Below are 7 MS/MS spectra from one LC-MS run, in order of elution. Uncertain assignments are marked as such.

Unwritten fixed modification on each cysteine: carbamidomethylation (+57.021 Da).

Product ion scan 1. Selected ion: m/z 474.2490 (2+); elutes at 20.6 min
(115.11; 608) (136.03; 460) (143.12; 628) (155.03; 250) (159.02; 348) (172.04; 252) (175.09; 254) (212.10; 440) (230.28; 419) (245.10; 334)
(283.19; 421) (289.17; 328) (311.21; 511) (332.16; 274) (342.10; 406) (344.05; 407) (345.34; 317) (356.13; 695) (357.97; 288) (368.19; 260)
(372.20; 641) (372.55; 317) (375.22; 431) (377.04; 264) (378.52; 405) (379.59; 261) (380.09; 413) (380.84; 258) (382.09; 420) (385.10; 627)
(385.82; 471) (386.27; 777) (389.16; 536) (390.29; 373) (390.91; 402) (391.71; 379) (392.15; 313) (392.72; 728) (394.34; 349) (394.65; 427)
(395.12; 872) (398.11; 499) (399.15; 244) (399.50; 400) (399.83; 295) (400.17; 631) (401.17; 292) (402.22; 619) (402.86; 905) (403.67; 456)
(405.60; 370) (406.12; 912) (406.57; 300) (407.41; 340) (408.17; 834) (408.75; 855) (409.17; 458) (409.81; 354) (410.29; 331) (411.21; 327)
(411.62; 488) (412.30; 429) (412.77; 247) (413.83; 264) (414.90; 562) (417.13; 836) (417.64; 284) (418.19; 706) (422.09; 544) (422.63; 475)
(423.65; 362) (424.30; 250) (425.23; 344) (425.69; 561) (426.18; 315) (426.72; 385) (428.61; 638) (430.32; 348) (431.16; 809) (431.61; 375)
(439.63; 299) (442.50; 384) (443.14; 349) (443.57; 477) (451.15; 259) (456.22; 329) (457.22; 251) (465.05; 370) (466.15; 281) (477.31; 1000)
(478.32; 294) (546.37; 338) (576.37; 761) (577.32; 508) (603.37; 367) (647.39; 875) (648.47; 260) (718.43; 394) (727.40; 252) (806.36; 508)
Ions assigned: 175.09 y(1); 477.31 y(5); 576.37 y(6); 647.39 y(7); 718.43 y(8); 143.12 b(2); 372.20 b(5); 332.16 y(3)-NH3; 212.10 b(3)-H2O; 283.19 b(4)-H2O; 115.11 a(2); 478.32 y(5) 13C; 648.47 y(7) 13C
Match: AASAAVAGSSR, 95%
Elemental formula: C37H66N14O15 | Mass error: +0.3 ppm | Residues the ladder does not order: A7-S10

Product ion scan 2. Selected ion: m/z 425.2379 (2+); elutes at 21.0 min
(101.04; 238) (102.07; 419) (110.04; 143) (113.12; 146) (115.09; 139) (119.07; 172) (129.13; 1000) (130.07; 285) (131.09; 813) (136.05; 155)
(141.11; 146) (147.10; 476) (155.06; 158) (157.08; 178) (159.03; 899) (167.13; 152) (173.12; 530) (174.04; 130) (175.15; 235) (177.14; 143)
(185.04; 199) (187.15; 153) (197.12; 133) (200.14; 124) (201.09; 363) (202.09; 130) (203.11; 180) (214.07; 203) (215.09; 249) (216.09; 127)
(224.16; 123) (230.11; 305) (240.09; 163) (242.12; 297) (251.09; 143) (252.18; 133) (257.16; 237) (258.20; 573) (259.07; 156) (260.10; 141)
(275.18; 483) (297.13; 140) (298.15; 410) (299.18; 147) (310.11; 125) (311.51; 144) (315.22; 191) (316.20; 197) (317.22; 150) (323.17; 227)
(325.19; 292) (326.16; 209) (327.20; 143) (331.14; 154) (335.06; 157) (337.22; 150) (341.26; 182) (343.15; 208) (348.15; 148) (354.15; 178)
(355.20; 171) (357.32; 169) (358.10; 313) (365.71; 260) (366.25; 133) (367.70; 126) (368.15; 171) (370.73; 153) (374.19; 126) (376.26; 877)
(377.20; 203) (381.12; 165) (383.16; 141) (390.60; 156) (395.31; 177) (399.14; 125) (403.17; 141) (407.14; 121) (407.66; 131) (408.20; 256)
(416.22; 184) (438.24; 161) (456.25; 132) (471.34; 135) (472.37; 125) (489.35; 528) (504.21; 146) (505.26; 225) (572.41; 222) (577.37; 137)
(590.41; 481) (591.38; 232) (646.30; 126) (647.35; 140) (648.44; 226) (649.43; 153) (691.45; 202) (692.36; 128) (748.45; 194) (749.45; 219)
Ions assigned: 147.10 y(1); 275.18 y(2); 376.26 y(3); 489.35 y(4); 590.41 y(5); 691.45 y(6); 748.45 y(7); 159.03 b(2); 260.10 b(3); 129.13 y(1)-H2O; 257.16 y(2)-H2O; 258.20 y(2)-NH3; 141.11 b(2)-H2O; 242.12 b(3)-H2O; 343.15 b(4)-H2O; 456.25 b(5)-H2O; 131.09 a(2); 416.22 precursor-H2O++; 377.20 y(3) 13C; 591.38 y(5) 13C
Match: TGTTLTQK, 98%
Elemental formula: C35H64N10O14 | Mass error: +1.1 ppm | Residues the ladder does not order: none

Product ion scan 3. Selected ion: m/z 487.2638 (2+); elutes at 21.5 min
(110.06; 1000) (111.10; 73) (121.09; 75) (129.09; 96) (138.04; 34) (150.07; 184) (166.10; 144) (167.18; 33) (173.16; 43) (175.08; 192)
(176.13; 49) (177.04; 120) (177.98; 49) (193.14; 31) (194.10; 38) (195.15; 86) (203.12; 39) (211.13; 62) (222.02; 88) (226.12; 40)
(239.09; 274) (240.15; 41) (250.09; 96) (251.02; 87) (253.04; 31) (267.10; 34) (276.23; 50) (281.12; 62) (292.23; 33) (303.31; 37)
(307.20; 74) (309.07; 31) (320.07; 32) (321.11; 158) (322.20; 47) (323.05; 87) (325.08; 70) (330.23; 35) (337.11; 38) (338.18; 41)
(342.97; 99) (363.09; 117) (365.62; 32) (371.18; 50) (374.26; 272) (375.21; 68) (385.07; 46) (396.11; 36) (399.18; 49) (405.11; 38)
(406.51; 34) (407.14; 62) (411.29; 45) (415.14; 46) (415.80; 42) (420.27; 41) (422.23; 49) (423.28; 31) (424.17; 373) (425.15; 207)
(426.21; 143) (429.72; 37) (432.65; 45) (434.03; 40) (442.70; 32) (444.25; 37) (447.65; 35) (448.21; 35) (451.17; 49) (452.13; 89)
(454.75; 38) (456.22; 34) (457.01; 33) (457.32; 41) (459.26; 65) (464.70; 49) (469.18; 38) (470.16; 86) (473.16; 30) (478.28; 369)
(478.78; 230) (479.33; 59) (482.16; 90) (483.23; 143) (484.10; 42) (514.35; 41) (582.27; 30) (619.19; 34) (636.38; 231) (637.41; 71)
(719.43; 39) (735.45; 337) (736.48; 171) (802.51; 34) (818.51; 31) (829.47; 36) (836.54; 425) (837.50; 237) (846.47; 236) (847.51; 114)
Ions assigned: 175.08 y(1); 303.31 y(2); 374.26 y(3); 636.38 y(5); 735.45 y(6); 836.54 y(7); 239.09 b(2); 338.18 b(3); 818.51 y(7)-H2O; 582.27 b(5)-H2O; 211.13 a(2); 478.28 precursor-H2O++; 375.21 y(3) 13C; 637.41 y(5) 13C; 736.48 y(6) 13C; 837.50 y(7) 13C
Match: HTVFDAKR, 75%

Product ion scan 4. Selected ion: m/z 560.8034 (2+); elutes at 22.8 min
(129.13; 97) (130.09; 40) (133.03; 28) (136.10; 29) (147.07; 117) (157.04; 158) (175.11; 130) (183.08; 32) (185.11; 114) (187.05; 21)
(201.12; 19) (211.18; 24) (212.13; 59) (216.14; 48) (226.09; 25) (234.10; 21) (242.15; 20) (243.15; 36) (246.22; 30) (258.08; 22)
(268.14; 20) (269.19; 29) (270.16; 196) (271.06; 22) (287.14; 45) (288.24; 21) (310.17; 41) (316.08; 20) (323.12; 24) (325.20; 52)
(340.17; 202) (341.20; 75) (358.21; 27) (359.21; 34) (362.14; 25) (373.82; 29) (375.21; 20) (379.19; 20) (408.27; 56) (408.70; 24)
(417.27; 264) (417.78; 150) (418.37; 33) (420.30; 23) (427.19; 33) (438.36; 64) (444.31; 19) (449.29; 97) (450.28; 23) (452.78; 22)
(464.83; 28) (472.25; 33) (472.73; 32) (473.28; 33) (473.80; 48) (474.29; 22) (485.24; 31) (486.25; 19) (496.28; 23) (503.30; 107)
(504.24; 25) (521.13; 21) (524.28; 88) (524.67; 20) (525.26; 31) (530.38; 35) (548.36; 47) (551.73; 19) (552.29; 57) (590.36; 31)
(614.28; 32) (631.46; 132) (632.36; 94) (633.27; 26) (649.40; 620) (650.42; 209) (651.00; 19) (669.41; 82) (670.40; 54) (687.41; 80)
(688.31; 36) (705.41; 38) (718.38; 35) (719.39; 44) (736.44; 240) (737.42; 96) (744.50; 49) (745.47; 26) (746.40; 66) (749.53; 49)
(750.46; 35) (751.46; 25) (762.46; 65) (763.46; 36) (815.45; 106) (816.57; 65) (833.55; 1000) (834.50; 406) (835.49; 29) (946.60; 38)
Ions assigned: 310.17 y(2); 438.36 y(3); 649.40 y(5); 736.44 y(6); 833.55 y(7); 417.27 y(7)++; 946.60 y(8); 175.11 b(2); 472.25 b(5); 129.13 y(1)-H2O; 420.30 y(3)-H2O; 718.38 y(6)-H2O; 719.39 y(6)-NH3; 815.45 y(7)-H2O; 157.04 b(2)-H2O; 270.16 b(3)-H2O; 147.07 a(2) or y(1); 136.10 imm. Y; 650.42 y(5) 13C; 737.42 y(6) 13C; 816.57 y(7)-H2O 13C; 834.50 y(7) 13C
Match: SSLPSPNKYK, 99%
Elemental formula: C50H81N13O16 | Mass error: -0.2 ppm | Residues the ladder does not order: P6-N7, Y9-K10

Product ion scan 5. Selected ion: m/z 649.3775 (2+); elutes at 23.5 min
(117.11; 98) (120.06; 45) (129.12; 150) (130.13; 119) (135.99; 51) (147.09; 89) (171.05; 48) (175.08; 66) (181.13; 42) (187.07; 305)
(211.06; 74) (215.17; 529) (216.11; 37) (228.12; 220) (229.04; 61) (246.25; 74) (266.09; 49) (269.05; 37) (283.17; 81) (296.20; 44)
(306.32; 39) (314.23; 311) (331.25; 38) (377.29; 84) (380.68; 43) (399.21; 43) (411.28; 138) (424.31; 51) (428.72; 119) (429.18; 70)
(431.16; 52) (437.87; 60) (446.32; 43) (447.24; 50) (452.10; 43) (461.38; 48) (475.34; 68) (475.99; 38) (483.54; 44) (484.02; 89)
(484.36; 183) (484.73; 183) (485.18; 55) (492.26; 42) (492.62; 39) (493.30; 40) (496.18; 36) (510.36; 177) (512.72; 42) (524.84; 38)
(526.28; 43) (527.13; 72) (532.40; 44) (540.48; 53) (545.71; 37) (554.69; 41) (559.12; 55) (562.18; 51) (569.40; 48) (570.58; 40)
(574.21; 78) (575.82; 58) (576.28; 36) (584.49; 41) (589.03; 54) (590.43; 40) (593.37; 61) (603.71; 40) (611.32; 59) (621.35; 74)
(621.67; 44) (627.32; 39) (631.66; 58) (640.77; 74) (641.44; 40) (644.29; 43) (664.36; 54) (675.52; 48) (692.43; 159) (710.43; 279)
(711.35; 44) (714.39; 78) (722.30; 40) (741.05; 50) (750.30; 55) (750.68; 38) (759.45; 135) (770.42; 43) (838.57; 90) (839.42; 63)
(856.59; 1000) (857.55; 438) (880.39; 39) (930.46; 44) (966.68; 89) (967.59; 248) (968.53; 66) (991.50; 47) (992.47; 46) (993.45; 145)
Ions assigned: 147.09 y(1); 246.25 y(2); 446.32 y(4); 759.45 y(7); 856.59 y(8); 428.72 y(8)++; 215.17 b(2); 314.23 b(3); 129.12 y(1)-H2O; 838.57 y(8)-H2O; 966.68 y(9)-H2O; 967.59 y(9)-NH3; 484.02 y(9)-H2O++; 296.20 b(3)-H2O; 424.31 b(4)-H2O; 187.07 a(2); 857.55 y(8) 13C; 968.53 y(9)-NH3 13C
Match: DVVQPGQKVTVK, 98%
Elemental formula: C57H100N16O18 | Mass error: +0.2 ppm | Residues the ladder does not order: D1-V2, G6-K8, V9-T10

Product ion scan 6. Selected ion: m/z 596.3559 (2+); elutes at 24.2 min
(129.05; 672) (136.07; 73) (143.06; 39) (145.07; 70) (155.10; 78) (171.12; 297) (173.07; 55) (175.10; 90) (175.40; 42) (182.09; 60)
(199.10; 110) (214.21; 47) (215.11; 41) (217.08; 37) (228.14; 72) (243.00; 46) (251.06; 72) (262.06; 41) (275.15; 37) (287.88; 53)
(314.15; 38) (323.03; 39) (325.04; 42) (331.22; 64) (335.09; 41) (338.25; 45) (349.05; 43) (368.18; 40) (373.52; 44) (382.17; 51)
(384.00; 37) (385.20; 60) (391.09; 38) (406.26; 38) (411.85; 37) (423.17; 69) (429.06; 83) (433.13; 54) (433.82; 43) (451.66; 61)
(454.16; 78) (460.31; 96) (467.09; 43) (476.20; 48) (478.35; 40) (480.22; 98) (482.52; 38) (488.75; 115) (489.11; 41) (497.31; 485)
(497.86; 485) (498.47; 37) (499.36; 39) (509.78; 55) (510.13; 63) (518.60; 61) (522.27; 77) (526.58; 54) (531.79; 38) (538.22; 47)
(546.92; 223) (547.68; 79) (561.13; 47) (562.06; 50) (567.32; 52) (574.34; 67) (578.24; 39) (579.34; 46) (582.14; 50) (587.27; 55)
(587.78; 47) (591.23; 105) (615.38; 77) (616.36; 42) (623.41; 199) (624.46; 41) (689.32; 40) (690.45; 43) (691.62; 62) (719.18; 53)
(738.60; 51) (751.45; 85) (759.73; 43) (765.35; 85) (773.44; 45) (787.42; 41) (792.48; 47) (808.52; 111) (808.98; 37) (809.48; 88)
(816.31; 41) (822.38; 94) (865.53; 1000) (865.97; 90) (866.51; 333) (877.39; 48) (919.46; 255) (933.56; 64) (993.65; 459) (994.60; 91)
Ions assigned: 175.10 y(1); 623.41 y(5); 751.45 y(6); 808.52 y(7); 865.53 y(8); 993.65 y(9); 497.31 y(9)++; 546.92 y(10)++; 199.10 b(2); 171.12 a(2); 624.46 y(5) 13C; 994.60 y(9) 13C
Match: VVKGGKLMGFR, 95%
Elemental formula: C54H94N16O12S | Mass error: +1.2 ppm | Residues the ladder does not order: L7-F10

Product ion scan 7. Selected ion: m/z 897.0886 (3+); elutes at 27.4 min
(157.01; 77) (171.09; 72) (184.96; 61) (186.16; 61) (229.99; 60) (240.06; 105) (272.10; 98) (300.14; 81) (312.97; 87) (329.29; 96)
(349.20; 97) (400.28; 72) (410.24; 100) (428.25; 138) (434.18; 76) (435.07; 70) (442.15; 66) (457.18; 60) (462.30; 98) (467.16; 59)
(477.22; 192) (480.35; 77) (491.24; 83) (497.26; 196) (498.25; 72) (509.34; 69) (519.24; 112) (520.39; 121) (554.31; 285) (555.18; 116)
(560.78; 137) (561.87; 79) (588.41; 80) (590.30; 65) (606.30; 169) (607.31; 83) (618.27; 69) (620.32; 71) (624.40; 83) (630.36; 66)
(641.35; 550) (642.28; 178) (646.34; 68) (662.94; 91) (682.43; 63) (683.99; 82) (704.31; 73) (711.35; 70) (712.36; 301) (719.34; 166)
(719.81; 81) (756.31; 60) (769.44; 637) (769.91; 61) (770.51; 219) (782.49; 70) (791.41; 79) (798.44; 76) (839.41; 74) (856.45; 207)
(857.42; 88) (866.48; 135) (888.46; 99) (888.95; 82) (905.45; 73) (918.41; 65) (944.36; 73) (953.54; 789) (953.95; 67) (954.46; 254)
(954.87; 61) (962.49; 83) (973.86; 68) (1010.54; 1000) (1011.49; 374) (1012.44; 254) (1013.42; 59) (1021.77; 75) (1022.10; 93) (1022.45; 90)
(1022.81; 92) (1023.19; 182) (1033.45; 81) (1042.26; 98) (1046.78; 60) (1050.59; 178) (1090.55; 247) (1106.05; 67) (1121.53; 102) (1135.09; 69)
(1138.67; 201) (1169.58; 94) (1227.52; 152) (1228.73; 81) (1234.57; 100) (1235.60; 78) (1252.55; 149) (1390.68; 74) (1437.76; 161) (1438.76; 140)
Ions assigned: nothing assigned
Match: no peptide assigned

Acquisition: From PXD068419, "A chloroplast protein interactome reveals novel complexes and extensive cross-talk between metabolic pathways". Source species: Chlamydomonas reinhardtii. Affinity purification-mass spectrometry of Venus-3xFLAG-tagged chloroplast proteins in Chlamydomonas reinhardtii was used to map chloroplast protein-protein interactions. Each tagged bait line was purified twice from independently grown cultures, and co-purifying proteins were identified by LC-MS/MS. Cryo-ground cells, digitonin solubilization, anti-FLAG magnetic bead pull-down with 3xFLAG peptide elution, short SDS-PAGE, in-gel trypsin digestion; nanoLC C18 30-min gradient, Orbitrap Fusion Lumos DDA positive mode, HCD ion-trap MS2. The sample: material: cells; genotype: expressing Venus-3xFLAG-tagged chloroplast protein; treatment: anti-FLAG affinity purification; medium: TP medium, air bubbling, 150 umol photons m-2 s-1 light; extract: FLAG pull-down eluate, in-gel tryptic digest. Protein digestion was performed with trypsin. The instrument used was Orbitrap Fusion Lumos. Low-resolution MS/MS; allow 0.5 m/z on fragment masses.